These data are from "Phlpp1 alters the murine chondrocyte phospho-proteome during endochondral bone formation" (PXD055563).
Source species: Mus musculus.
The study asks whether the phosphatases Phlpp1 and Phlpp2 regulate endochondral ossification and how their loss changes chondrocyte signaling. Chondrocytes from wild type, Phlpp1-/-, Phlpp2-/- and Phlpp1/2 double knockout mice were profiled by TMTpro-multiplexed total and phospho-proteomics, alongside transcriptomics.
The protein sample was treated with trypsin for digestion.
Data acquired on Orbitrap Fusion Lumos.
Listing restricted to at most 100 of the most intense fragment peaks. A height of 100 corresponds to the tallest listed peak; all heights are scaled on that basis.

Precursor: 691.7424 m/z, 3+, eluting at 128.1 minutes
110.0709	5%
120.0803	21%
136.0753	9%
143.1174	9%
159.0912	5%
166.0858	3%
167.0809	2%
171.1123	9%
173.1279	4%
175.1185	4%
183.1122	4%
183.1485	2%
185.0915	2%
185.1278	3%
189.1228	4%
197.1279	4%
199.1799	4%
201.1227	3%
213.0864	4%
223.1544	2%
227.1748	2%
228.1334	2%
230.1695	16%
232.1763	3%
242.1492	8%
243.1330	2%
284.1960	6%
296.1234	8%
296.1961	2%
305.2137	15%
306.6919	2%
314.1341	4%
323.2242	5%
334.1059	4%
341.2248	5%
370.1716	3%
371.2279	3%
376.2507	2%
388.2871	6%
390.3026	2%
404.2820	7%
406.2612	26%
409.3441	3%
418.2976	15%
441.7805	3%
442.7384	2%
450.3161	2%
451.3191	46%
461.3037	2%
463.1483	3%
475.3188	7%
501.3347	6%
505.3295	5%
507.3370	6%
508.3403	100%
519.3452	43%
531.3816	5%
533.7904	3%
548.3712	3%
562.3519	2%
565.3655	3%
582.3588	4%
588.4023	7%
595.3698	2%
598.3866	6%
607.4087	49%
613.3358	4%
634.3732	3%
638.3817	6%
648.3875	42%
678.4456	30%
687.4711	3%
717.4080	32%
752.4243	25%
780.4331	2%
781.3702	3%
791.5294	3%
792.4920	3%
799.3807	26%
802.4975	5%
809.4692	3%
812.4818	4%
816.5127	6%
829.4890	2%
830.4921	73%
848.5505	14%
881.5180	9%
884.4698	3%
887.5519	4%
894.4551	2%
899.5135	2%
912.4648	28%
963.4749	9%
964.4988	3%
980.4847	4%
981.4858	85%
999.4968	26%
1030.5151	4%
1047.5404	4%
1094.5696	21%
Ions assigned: 143.12 (IG-CO internal), 171.11 (IG internal), 173.13 (IS-CO internal), 183.11 (IS-H2O internal), 185.13 (LA internal), 199.18 (LI-CO internal), 201.12 (IS internal), 227.17 (LI internal), 228.13 (AVG internal), 242.15 (GLA internal), 243.13 (IE internal), 284.20 (LIG internal), 305.21 (intact tag), 371.23 (SLIG internal), 406.26 (b1), 451.32 (y1), 501.33 (b2-H2O), 508.34 (y2), 519.35 (b2), 607.41 (y3), 648.39 (b3), 678.45 (y4), 781.37 (b4-H2O), 791.53 (y5), 799.38 (b4), 848.55 (y6), 884.47 (a5), 894.46 (b5-H2O), 912.46 (b5), 981.49 (b6-H2O), 999.50 (b6), 1094.57 (b7-H2O)
Candidates:
1. (+304.21)-TIEC(+47.98)ISLIGLAVGK(+304.21)	0.90
PTMs: a TMTpro tag on the N-terminus, trioxidation on C4 and a TMTpro tag on K14
Formula: C79[13C]14H163N17[15N]4O28S
Monoisotopic mass: 2072.2048 Da
Precursor mass error: +0.3 ppm
Share of listed intensity explained: 59%
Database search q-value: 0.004
Organism: Mus musculus
Residues the ladder does not order: none